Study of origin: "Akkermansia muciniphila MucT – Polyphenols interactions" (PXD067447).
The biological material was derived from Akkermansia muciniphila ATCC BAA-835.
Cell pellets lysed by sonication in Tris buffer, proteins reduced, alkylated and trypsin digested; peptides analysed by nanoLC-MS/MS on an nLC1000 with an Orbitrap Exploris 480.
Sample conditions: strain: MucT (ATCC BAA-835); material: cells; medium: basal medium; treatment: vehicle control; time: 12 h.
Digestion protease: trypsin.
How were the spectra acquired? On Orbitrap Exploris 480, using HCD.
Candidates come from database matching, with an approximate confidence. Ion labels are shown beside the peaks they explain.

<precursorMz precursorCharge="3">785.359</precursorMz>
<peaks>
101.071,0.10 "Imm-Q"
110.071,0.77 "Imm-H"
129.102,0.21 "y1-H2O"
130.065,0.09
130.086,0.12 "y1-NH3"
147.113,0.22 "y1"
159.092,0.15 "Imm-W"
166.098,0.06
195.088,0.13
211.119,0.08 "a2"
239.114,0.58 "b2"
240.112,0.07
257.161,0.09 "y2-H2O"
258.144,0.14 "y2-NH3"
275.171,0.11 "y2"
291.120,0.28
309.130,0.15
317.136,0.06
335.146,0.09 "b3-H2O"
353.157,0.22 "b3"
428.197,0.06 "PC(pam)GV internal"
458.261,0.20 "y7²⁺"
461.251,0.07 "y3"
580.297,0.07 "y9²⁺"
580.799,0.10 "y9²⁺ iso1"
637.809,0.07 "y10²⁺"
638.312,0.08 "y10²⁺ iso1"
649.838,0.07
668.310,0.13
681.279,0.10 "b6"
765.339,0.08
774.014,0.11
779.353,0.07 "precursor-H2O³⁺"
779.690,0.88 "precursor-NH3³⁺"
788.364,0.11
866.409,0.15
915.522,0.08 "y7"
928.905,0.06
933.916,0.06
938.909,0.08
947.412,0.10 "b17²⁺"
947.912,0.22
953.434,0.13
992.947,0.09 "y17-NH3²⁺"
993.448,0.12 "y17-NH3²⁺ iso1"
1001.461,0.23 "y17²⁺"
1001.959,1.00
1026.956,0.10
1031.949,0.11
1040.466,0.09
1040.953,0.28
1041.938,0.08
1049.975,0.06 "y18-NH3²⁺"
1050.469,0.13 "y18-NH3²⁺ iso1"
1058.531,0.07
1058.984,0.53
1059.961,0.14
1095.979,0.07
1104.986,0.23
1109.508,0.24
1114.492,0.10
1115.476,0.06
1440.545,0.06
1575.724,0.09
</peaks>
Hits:
1) HTNPC(pam)GVGQDDEDLRNAWQK - 40%
Observed mass: 2353.055 Da